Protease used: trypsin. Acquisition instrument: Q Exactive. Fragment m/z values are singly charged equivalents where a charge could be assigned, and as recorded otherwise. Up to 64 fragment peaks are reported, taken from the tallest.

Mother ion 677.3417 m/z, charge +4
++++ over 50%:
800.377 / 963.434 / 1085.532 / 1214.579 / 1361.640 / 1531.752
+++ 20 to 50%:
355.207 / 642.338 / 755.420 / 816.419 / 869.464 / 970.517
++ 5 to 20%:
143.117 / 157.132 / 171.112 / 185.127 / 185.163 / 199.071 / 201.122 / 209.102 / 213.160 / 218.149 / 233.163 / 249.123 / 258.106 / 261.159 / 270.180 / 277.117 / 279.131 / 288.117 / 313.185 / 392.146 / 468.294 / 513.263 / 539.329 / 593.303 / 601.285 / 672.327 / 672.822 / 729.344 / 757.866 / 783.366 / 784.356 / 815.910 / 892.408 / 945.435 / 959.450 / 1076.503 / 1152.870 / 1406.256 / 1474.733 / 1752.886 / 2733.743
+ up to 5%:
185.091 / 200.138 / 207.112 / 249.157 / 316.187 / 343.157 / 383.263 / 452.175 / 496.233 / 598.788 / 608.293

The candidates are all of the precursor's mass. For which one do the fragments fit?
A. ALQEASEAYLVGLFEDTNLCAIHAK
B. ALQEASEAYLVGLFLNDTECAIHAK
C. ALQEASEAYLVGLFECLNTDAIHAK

Candidate A. Matched b and y ions: 20 for A, 16 for B and 17 for C.

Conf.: 99%
Peak assignments: 143.117 [internal-GL-28]; 157.132 [a2]; 171.112 [internal-GL]; 185.127 [b2]; 185.163 [internal-LV-28]; 200.138 [y2-18]; 201.122 [y2-17]; 209.102 [internal-HA]; 213.160 [internal-LV]; 218.149 [y2]; 233.163 [internal-LF-28]; 249.123 [internal-FE-28]; 258.106 [internal-QE]; 261.159 [internal-LF]; 270.180 [internal-LVG]; 277.117 [internal-FE]; 288.117 [internal-EAS]; 313.185 [b3]; 355.207 [y3]; 383.263 [internal-LVGL]; 392.146 [internal-FED]; 468.294 [y4]; 496.233 [b5-17]; 513.263 [b5]; 539.329 [y5]; 598.788 [y11-18^2]; 642.338 [y6]; 672.327 [y12-18^2]; 672.822 [y12-17^2]; 729.344 [b7]; 755.420 [y7]; 757.866 [y14-17^2]; 800.377 [b8]; 815.910 [y15^2]; 869.464 [y8]; 945.435 [b9-18]; 963.434 [b9]; 970.517 [y9]; 1085.532 [y10]; 1214.579 [y11]; 1361.640 [y12]; 1474.733 [y13]; 1531.752 [y14]